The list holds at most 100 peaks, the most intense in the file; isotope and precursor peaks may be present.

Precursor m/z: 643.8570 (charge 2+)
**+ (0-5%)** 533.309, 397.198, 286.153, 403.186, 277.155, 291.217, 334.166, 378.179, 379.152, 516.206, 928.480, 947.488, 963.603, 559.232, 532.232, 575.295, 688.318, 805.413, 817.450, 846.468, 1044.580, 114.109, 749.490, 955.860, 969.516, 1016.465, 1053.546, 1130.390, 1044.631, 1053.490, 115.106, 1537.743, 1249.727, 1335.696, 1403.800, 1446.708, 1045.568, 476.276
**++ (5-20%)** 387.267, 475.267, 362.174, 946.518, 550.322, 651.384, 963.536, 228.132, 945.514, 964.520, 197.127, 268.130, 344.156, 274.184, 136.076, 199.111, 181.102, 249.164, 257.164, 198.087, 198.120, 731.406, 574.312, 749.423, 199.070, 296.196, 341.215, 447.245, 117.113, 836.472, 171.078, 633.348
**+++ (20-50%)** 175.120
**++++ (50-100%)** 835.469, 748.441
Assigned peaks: 835.469 y7 | 748.441 y6 | 175.120 y1 | 387.267 y3 | 362.174 int PTY | 946.518 y8-NH3 | 550.322 y4 | 651.384 y5 | 963.536 y8 | 228.132 int VQ | 945.514 y8-H2O | 197.127 a2 | 344.156 int PTY-H2O | 274.184 y2 | 136.076 imm. Y | 199.111 int PT | 181.102 int PT-H2O | 249.164 int YI-CO | 257.164 y2-NH3 | 731.406 y6-NH3 | 296.196 a3 | 341.215 int IVQ | 836.472 y7 isotope | 633.348 y5-H2O | 533.309 y4-NH3 | 277.155 int YI | 817.450 y7-H2O | 1044.580 y9-H2O | 1045.568 y9-NH3
Possible sequences: {"(-17.03)-QIVQSPTYIVR": "very strong"}
Modified residues: cyclisation to pyroglutamate on the N-terminus
Intensity explained: 70%
Protein's organism: Corchorus olitorius
Precursor neutral mass: 1285.699 Da
Order taken from the database: Q1-V3

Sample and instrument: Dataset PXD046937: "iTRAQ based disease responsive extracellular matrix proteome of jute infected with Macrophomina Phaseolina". Species sampled: Corchorus olitorius. Sample conditions: run type: fraction series; material: seedling extracellular matrix; extract: CaCl2-extracted cell wall proteins; itraq mix: uninfected control (114), Macrophomina phaseolina infected 24 h (115), 48 h (116), 96 h (117); fraction: SCX fraction 8. Protein cleavage by trypsin. Note that the instrument was TripleTOF 6600.